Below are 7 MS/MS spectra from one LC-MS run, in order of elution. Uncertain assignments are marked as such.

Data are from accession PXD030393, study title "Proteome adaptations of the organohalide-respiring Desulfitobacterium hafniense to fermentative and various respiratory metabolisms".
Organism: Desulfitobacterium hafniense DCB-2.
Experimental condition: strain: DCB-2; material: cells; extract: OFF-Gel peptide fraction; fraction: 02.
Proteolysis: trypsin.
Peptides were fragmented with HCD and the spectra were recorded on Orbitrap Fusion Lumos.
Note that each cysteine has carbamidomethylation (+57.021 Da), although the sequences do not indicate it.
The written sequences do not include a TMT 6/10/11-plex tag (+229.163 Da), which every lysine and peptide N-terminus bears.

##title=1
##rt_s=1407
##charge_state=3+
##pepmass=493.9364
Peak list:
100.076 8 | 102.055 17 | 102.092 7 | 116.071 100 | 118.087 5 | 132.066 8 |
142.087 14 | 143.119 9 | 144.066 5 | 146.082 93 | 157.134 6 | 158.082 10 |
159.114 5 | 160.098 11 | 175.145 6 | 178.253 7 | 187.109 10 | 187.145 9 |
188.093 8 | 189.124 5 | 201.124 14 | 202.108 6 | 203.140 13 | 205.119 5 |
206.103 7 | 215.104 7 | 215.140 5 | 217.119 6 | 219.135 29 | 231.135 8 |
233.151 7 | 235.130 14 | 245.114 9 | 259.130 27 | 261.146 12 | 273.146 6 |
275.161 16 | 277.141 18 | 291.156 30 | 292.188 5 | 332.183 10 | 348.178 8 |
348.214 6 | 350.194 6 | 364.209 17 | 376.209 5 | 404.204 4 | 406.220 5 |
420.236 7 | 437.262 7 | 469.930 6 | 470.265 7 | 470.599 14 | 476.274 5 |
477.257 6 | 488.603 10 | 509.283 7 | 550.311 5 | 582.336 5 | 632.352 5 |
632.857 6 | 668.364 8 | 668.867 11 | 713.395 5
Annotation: no assignments
Proposed peptides: unknown
Neutral mass: 1478.787 Da

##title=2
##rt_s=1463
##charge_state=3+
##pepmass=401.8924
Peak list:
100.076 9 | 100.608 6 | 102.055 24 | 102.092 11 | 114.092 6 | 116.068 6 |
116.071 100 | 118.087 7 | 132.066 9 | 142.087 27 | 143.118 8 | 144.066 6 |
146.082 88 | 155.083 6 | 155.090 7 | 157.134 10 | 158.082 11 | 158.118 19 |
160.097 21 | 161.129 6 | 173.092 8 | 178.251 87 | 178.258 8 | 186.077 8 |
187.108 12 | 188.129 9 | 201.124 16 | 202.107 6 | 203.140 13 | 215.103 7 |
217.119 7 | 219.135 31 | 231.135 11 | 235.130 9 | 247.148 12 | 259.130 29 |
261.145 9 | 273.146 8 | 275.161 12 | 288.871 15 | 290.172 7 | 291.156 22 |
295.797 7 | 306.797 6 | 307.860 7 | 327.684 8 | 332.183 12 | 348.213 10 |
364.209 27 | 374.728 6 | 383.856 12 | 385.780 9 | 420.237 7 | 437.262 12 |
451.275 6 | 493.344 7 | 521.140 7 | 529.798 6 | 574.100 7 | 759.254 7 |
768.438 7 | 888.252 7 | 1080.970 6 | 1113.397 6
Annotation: no assignments
Proposed peptides: unknown
Neutral mass: 1202.655 Da

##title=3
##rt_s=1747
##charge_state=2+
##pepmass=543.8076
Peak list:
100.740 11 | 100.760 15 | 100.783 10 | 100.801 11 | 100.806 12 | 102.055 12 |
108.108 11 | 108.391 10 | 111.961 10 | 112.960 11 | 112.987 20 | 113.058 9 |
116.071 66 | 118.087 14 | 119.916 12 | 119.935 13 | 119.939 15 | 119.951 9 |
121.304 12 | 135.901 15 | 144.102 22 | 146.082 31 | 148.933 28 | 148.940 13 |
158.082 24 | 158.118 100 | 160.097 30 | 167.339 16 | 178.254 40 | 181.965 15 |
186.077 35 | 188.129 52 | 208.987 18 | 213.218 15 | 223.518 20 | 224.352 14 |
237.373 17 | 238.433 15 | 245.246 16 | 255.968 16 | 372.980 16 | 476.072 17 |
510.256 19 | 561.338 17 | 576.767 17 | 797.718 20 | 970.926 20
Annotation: no assignments
Proposed peptides: not identified
Neutral mass: 1085.601 Da

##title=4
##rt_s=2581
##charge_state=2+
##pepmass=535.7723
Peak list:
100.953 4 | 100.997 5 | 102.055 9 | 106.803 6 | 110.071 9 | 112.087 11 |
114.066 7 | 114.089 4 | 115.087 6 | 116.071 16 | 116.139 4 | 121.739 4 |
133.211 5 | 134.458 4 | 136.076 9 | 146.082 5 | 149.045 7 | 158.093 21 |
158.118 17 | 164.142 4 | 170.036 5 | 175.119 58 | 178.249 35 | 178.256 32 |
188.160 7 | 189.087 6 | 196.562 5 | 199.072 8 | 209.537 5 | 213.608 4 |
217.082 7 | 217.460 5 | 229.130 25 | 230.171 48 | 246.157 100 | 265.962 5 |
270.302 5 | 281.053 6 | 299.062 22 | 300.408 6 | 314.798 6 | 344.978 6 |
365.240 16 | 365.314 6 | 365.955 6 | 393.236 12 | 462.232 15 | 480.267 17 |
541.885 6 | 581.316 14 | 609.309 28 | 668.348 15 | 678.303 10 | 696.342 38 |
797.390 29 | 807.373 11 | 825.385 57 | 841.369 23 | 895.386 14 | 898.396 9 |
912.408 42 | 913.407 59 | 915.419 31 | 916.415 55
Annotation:
  102.055 immonium E
  112.087 immonium R-NH3
  136.076 immonium Y
  158.093 y1-NH3
  175.119 y1
  189.087 internal SE-CO
  199.072 internal SE-H2O
  217.082 internal SE
  229.130 y2-NH3
  230.171 cleaved tag
  246.157 y2
  365.240 a1
  393.236 b1
  462.232 y4
  480.267 b2
  581.316 a3
  609.309 b3
  668.348 a4
  678.303 y6
  696.342 b4
  797.390 a5
  807.373 b5-H2O
  825.385 b5
Proposed peptides:
1) YSESEAR - 0.80
Neutral mass: 1069.530 Da

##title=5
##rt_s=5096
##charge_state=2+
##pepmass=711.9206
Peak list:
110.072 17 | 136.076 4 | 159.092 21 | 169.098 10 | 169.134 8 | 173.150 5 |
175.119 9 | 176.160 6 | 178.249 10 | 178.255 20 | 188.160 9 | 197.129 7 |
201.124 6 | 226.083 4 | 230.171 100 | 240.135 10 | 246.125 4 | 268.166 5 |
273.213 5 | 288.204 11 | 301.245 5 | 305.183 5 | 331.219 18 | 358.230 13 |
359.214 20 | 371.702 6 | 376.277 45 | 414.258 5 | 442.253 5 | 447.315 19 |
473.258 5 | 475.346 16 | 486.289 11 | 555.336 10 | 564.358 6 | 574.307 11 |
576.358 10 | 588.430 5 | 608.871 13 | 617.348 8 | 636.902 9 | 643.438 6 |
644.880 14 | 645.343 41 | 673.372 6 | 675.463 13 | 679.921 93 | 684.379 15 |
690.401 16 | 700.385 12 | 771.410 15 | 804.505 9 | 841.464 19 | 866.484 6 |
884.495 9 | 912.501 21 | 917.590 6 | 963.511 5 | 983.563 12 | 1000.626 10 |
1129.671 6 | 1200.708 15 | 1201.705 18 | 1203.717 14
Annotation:
  230.171 cleaved tag
  331.219 a1
  359.214 b1
  376.277 y1
  442.253 b2-CH4SO
  475.346 y2
  555.336 b3-CH4SO
  588.430 y3
  675.463 y4
  679.921 prec-CH4SO++
  684.379 b4-CH4SO
  771.410 b5-CH4SO
  804.505 y5
  884.495 b6-CH4SO
  917.590 y6
  983.563 b7-CH4SO
  1000.626 y7-CH4SO
Proposed peptides:
1) EM[+15.9949]LESLVK - 0.90
Monoisotopic mass: 1421.8205 Da
Bonds covered: 7 of 7
Source protein: Chromosomal replication initiator DnaA domain protein (Dhaf_2996, B8FYU6)
Neutral mass: 1421.827 Da
Residues the ladder does not order: none

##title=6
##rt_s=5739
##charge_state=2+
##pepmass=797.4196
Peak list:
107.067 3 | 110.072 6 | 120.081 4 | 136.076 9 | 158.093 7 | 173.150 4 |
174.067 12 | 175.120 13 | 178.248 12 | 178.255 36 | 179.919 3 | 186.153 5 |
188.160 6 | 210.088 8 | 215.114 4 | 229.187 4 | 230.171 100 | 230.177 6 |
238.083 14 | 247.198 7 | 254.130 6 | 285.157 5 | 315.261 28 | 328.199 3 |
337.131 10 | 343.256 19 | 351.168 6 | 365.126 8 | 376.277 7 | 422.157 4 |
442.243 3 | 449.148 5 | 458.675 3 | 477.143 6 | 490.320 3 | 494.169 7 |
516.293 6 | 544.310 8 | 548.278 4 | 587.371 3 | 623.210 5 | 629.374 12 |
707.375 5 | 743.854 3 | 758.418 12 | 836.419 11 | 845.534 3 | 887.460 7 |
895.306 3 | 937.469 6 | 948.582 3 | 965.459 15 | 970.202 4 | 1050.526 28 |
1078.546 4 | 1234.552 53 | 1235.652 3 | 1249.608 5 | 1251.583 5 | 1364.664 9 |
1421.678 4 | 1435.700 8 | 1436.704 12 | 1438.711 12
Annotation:
  158.093 y1-NH3
  175.120 y1
  230.171 cleaved tag
  516.293 y4
  629.374 y5
  758.418 y6
  836.419 b5
  937.469 a6
  965.459 b6
  1078.546 b7
Proposed peptides:
1) SERM[+15.9949]SELINNR - 0.50
Neutral mass: 1592.825 Da

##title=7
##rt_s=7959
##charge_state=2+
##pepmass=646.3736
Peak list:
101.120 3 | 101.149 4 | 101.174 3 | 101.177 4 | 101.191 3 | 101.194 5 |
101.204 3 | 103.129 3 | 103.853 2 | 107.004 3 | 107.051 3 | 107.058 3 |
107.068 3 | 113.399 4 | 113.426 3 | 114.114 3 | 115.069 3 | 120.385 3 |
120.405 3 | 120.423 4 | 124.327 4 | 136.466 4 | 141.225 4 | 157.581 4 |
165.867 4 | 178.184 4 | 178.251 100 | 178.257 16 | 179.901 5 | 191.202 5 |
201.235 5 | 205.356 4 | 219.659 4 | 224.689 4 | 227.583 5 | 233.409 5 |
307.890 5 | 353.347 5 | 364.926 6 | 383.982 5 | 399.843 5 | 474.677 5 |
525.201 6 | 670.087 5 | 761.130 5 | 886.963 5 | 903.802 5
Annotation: no assignments
Proposed peptides: not identified
Neutral mass: 1290.733 Da